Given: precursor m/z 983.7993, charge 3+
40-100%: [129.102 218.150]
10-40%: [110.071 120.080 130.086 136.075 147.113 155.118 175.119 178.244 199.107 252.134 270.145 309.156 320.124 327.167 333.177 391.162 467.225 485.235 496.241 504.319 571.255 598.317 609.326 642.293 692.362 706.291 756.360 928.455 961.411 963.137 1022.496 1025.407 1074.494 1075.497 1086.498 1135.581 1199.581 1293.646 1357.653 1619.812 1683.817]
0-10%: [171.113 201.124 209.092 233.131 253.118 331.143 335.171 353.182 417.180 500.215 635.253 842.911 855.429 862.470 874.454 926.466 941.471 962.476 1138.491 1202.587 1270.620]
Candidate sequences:
#1 DK(cm)MMAAGFDIKPTQSAIC(cam)AVM(ox)LYDAK - 0.65
Observed mass: 2948.376 Da
What each peak is: y1+ = 147.113, y2+ = 218.150, y3+ = 333.177, y4+ = 496.241, y5+ = 609.326, y6+ = 756.360, y7+ = 855.429, y8+ = 926.466, y9+ = 1086.498, y10+ = 1199.581, y11+ = 1270.620, y12+ = 1357.653, y15+ = 1683.817, b5+ = 635.253, b6+ = 706.291, b9+ = 1025.407, b10+ = 1138.491, y1-H2O+ = 129.102, y1-NH3+ = 130.086, y2-NH3+ = 201.124, y6-CH4SO+ = 692.362, y8-CH4SO+ = 862.470, y9-CH4SO+ = 1022.496, y10-CH4SO+ = 1135.581, y12-CH4SO+ = 1293.646, y15-CH4SO+ = 1619.812, internal PTQ-H2O = 309.156, internal GFD = 320.124, internal PTQ = 327.167, internal C(cam)AV = 331.143, internal AGFD = 391.162, internal PTQSA = 485.235, internal PTQSAI = 598.317, Imm-F = 120.080, Imm-Y = 136.075

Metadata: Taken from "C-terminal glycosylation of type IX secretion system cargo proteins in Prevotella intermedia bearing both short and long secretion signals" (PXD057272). The specimen is from Prevotella intermedia ATCC 25611 = DSM 20706. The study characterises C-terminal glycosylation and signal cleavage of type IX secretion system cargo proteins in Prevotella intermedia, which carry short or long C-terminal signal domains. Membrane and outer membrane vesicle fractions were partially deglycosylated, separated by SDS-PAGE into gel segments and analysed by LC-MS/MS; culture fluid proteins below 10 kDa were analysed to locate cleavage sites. Sample conditions: strain: ATCC 25611; medium: brain-heart infusion and tryptic soy broth with hemin, vitamin K and cysteine; time: 24 h growth. For digestion, trypsin was used. Instrument = Orbitrap Fusion Lumos.